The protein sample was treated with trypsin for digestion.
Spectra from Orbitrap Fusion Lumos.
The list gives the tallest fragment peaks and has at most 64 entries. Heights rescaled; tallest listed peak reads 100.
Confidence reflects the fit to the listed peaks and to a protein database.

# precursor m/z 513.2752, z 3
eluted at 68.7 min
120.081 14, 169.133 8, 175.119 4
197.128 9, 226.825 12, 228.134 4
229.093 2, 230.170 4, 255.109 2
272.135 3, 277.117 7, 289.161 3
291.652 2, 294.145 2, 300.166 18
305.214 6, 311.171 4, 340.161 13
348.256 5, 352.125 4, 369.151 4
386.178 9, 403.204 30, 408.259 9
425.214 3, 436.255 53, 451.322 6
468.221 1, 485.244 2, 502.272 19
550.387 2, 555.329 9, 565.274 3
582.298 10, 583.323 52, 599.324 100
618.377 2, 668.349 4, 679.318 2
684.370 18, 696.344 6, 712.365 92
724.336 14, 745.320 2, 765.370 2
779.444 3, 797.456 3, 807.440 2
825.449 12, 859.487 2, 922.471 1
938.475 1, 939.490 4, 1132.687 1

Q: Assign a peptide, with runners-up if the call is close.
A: (tmtpro)-MFEINPVNNR
Chance of being right: 99%
Competing matches: none in contention

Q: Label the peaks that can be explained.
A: immonium F (120.081), int PV-CO (169.133), y1 (175.119), int PV (197.128), int IN (228.134), int NN (229.093), y2-NH3 (272.135), int FE (277.117), y2 (289.161), y5-NH3^2 (291.652), y5^2 (300.166), tag ion (305.214), int NPV (311.171), y3-NH3 (386.178), y3 (403.204), a1 (408.259), int NPVN (425.214), b1 (436.255), y4-NH3 (485.244), y4 (502.272), a2 (555.329), y5-NH3 (582.298), b2 (583.323), y5 (599.324), a3 (684.370), y6-NH3 (696.344), b3 (712.365), a4 (797.456), b4-H2O (807.440), b4 (825.449), b5-NH3 (922.471), y8-NH3 (938.475), b5 (939.490)

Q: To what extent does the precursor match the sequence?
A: Referenced to the computed m/z of 513.2754, the error is -0.4 ppm.

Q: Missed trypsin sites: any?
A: Zero.

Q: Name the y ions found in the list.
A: y1, y2, y3, y4 and y5.

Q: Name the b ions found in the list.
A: b1, b2, b3, b4 and b5.